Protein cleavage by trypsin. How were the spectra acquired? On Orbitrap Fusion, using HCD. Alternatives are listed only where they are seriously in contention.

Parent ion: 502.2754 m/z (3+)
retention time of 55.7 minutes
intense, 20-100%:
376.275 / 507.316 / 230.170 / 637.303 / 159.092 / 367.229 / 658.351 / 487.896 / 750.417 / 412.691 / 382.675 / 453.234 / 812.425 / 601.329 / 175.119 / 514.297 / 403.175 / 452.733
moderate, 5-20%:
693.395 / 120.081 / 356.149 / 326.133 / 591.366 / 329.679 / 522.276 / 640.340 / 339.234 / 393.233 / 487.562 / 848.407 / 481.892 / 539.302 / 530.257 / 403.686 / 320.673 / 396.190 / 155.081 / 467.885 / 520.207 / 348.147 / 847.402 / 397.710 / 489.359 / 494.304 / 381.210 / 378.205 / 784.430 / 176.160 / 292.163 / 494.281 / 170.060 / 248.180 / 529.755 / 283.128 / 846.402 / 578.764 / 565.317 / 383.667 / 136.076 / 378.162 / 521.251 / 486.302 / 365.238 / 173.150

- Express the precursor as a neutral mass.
  That works out to 1503.804 Da: (m/z − 1.00728) × 3.

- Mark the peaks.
    376.275 y1 +K[+229.1629]
  507.316 y2 +M
  693.395 y3 +W
  750.417 y4 +G
  367.229 b1 +[+229.1629]-H
  514.297 b2 +F
  601.329 b3 +S
  658.351 b4 +G
  329.679 b4^2+
  378.205 b5^2+ +P
  812.425 b6 +G
  292.163 b3-H2O^2+
  640.340 b4-H2O
  320.673 b4-H2O^2+
  397.710 b6-H2O^2+
  339.234 a1
  486.302 a2
  784.430 a6
  155.081 int(GP)
  120.081 imm F
  159.092 imm W
  230.170 intact tag

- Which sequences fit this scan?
  [+229.1629]-HFSGPGWMK[+229.1629] (0.99)

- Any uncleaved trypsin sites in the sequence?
  No.

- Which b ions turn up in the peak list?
  b1, b2, b3, b4, b5 and b6.